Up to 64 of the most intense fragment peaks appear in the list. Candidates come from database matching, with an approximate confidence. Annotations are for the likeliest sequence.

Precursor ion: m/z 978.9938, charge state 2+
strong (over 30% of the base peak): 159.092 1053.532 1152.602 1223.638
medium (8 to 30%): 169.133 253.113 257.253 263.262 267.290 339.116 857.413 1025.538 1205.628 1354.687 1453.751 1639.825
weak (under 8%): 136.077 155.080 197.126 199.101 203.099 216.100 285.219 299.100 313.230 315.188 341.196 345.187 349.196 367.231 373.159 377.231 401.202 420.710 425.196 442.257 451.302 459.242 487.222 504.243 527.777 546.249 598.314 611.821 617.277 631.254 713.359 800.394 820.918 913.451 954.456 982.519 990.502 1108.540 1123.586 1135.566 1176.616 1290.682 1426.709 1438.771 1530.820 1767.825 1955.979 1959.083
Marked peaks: 136.077 imm Y, 155.080 int. GP, 159.092 imm W, 169.133 int. PV-CO, 197.126 int. PV, 367.231 int. PVVA, 504.243 y4, 713.359 b3, 800.394 b4, 857.413 b5, 954.456 b6, 1025.538 a7, 1053.532 b7, 1135.566 b8-NH3, 1152.602 b8, 1205.628 b9-H2O, 1223.638 b9, 1354.687 b10, 1453.751 b11, 1639.825 b12
Hits:
- [TMTpro]-YMNSGPVVAMVWEGL (99%)
Modified residues: a TMTpro tag on the N-terminus | Calculated mass: 1955.9810 Da | Intensity explained: 65% | Bond coverage: 10 of 14 | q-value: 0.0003 | Specificity: one end was not made by the enzyme

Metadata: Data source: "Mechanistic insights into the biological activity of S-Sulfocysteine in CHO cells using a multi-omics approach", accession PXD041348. The sample derives from Cricetulus griseus. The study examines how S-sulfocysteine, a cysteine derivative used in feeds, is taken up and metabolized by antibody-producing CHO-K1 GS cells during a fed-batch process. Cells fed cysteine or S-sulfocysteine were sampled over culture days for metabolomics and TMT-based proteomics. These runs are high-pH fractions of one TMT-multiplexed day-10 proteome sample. Sample details: run type: fraction series; strain: CHO-K1 GS; material: cells; extract: tryptic peptides, high pH reversed-phase fraction; fraction: fraction 3. For digestion, trypsin was used. The instrument was timsTOF Pro.